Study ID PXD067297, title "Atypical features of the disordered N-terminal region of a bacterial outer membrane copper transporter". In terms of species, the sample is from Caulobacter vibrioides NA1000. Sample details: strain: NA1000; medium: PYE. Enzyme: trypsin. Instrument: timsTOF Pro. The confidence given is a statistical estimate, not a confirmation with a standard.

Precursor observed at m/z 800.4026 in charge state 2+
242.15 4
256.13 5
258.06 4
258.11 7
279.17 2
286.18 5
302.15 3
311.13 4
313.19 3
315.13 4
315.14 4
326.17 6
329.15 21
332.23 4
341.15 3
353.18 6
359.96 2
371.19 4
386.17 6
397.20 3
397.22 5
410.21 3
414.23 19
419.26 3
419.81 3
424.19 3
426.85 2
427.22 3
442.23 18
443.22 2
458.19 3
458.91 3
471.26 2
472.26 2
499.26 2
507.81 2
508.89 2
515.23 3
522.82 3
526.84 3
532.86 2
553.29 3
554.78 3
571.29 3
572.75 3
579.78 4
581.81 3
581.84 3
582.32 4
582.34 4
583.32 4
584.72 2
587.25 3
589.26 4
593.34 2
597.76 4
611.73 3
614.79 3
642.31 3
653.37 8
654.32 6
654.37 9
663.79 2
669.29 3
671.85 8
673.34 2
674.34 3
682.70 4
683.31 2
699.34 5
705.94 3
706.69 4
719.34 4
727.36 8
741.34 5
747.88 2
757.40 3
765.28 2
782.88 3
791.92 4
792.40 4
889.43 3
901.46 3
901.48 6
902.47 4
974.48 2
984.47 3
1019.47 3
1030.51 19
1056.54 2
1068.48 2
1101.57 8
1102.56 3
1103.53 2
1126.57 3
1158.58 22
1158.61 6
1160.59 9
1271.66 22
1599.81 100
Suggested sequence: GAEALGAETFAYSK(cam)K - 0.70 / GAEALGAETFAYSKK(cam) - 0.05 / other - 0.25
Positional isomers that this scan does not fully resolve.
Precursor neutral mass: 1598.791 Da
Fragment assignments, assuming the first: [(258.11, "b3"), (311.13, "b4-H2O"), (313.19, "internal ALGA"), (329.15, "b4"), (332.23, "y2"), (371.19, "internal EALG"), (414.23, "a5"), (419.26, "y3"), (442.23, "b5"), (499.26, "b6"), (571.29, "y10-NH3^2+"), (579.78, "y10^2+"), (582.32, "y4"), (653.37, "y5"), (671.85, "y12^2+"), (699.34, "b8"), (727.36, "b14^2+"), (901.48, "y7"), (1030.51, "y8"), (1101.57, "y9"), (1158.58, "y10"), (1271.66, "y11"), (1599.81, "prec")]